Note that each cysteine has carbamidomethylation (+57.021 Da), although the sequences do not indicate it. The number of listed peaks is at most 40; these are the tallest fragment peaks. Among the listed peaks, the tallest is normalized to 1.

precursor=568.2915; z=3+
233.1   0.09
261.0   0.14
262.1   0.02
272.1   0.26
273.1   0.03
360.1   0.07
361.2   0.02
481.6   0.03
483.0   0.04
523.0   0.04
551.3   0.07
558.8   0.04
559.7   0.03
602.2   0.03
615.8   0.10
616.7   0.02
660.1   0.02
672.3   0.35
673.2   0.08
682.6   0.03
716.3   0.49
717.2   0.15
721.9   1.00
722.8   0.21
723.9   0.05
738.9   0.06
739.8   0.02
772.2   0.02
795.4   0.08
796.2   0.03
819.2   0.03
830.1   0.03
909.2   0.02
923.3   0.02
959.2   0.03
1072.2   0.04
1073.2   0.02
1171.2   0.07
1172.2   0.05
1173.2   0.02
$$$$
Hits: {"IFVIEGLHPM(ox)YDPR": 0.99}
PTMs: oxidation on M10 | Share of listed intensity explained: 70% | Bonds covered: 8 of 13 | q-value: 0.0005 | Protein: Phosphoribulokinase (KP509_27G016700, A0A8T2RE54) | Protein positions: 180-193 | Neutral mass: 1701.853 Da
Fragment ions: 721.9: y12++, 716.3: b12++, 672.3: y11++, 272.1: y2, 261.0: b2, 615.8: y10++, 233.1: a2, 795.4: y13++, 551.3: y9++, 360.1: b3, 523.0: y8++, 481.6: y12+++, 602.2: b5, 772.2: b7, 361.2: b3 iso1

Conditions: In terms of species, the sample is from Ceratopteris richardii. Sample details: run type: fraction series; material: frond extract; extract: native extract, size exclusion chromatography. Digestion enzyme: trypsin. The spectra were recorded on Orbitrap Fusion. Fragment tolerance: 0.5 m/z.